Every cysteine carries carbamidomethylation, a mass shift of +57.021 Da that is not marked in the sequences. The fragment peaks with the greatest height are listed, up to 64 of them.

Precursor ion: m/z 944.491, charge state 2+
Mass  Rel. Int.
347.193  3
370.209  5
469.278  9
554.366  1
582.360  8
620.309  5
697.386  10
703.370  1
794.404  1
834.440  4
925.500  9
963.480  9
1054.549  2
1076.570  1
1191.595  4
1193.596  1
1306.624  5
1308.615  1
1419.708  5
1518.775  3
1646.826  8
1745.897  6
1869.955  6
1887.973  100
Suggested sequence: AAVQVLDDIEK[+86.0368]CLAEK
Estimated confidence: very likely
Formula: C81H138N20O29S; Bonds covered: 11 of 15; Protein's organism: Mus musculus; Observed mass: 1886.967 Da; Residues the ladder does not order: C12-L13, A14-K16
Peak labels: 347.193 y3, 370.209 b4, 469.278 b5, 554.366 a6, 582.360 b6, 620.309 y5, 697.386 b7, 794.404 b8-18, 834.440 y6, 925.500 b9, 963.480 y7, 1054.549 b10, 1076.570 y8, 1191.595 y9, 1306.624 y10, 1419.708 y11, 1518.775 y12, 1646.826 y13, 1745.897 y14, 1887.973 precursor

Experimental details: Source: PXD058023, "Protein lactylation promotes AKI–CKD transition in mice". Source organism: Mus musculus. Sample details: material: kidney. Digestion: trypsin. Data acquired on timsTOF Pro. Fragment peaks have been charge-reduced to 1+ wherever their charge could be determined.